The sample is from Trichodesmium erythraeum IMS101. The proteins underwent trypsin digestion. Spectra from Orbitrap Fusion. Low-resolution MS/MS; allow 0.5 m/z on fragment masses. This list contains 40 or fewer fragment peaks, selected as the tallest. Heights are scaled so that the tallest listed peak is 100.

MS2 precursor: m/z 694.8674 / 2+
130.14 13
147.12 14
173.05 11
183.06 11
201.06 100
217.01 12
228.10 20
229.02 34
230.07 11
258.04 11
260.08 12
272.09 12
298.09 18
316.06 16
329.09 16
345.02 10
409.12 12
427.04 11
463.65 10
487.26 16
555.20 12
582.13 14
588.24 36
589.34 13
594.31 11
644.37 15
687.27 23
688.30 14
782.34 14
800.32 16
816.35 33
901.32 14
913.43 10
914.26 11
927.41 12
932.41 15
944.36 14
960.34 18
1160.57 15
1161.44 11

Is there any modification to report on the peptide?
No.

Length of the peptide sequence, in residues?
The peptide has 12 residues.

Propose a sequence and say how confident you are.
DLSEQEVTNLLK
Est. probability: 99%
Competing matches: nothing close

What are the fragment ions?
{"147.12": "y1", "201.06": "a2", "229.02": "b2", "260.08": "y2", "298.09": "b3-H2O", "316.06": "b3", "409.12": "y7 2+", "427.04": "b4-H2O", "487.26": "y4", "555.20": "b5-H2O", "588.24": "y5", "589.34": "y5 M+1", "687.27": "y6", "816.35": "y7", "927.41": "y8-NH3", "944.36": "y8", "1160.57": "y10", "1161.44": "y10 M+1"}